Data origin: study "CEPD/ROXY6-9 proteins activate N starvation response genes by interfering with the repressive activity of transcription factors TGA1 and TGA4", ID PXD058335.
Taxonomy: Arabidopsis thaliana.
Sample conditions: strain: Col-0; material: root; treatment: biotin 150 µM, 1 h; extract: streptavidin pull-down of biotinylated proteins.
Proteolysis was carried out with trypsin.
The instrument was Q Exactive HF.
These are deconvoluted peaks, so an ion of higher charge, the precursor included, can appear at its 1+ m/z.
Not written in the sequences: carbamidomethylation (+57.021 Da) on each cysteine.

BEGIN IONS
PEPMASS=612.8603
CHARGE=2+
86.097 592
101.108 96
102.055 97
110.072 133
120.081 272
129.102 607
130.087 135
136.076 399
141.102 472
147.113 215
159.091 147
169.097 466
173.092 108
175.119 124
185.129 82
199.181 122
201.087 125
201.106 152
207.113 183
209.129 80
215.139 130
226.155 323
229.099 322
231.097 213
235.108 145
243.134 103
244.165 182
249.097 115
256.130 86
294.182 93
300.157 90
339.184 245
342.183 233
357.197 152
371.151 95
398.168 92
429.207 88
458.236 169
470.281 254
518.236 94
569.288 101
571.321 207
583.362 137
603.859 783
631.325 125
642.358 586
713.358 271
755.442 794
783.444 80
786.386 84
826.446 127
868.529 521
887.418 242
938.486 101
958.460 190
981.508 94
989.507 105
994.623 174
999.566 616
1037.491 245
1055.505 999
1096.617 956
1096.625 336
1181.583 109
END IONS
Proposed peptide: KPMILALARPD
Probability: 0.99
Calculated mass: 1223.7060 Da
Share of listed intensity explained: 49%
Backbone bonds with an ion: 8 of 10
What each peak is: 86.10 = Imm-L/I, 101.11 = a1, 185.13 = internal LA, 201.11 = internal PM-CO, 209.13 = b2-NH3, 226.16 = b2, 229.10 = internal PM, 231.10 = y2, 339.18 = b3-H2O, 342.18 = internal PMI, 357.20 = b3, 458.24 = y4, 470.28 = b4, 571.32 = y5, 583.36 = b5, 603.86 = p-H2O++, 642.36 = y6, 755.44 = y7, 868.53 = y8, 994.62 = b9, 999.57 = y9, 1096.62 = y10